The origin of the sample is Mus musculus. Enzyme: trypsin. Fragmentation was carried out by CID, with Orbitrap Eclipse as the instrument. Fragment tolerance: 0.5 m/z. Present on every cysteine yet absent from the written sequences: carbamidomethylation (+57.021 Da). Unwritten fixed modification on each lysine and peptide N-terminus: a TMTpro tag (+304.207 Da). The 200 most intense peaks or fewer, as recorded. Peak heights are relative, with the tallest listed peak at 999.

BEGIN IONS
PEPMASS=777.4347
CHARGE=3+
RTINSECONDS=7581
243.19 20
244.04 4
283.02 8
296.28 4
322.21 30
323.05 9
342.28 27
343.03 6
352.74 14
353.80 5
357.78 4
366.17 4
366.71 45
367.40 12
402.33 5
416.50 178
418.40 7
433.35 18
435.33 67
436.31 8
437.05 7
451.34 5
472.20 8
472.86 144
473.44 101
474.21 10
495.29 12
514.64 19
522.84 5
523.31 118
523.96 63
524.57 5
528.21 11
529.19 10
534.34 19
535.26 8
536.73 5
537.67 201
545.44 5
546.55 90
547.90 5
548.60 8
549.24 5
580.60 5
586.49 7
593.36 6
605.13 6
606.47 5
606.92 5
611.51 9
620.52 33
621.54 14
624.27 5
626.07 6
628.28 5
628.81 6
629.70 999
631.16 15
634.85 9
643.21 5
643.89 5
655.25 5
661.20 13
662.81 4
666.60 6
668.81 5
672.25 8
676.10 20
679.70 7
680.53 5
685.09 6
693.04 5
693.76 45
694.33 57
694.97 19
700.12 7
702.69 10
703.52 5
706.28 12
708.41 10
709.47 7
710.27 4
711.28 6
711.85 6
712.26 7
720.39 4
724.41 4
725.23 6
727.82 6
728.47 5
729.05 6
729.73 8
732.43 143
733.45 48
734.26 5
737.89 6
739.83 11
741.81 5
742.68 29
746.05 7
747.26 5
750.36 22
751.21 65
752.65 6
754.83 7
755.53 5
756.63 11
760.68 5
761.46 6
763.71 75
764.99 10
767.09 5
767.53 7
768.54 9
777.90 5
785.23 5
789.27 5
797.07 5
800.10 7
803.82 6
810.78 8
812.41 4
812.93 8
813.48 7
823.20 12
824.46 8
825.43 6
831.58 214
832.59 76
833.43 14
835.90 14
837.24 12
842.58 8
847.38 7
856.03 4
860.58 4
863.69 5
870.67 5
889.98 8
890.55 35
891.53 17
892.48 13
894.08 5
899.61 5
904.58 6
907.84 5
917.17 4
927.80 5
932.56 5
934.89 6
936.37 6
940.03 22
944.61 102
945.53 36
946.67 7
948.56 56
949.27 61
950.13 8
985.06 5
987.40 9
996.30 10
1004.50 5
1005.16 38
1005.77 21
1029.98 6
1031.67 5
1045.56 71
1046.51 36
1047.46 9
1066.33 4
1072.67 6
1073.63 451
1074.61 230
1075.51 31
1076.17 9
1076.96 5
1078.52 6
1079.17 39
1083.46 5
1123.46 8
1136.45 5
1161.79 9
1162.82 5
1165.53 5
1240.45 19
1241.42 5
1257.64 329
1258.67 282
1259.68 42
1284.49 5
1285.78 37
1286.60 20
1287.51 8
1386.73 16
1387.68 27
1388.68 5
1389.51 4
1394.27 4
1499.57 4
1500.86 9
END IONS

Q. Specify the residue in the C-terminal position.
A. Residue: arginine (R).

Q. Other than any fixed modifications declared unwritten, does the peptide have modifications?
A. None.

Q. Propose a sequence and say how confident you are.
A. QIWVLEPDPGQGTAVLFR
Certainty: 99%

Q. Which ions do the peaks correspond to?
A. 629.70 y12 2+; 1073.63 b6; 1257.64 y12; 1258.67 y12 isotope; 1074.61 b6 isotope; 831.58 b4; 537.67 b6 2+; 416.50 b4 2+; 472.86 b5 2+; 732.43 b3; 523.31 y10 2+; 944.61 b5; 546.55 b2; 832.59 b4 isotope; 1045.56 y10; 435.33 y3; 694.33 y13 2+; 948.56 y9; 733.45 b3 isotope; 366.71 b3 2+; 1005.16 b16 2+; 1285.78 b8; 945.53 b5 isotope; 1046.51 y10 isotope; 620.52 y12-H2O 2+; 322.21 y2; 750.36 y14 2+; 1286.60 b8 isotope; 436.31 y3 isotope

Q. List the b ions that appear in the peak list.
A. b2, b3, b4, b5, b6, b8 and b16.

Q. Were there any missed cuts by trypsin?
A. Count: 0.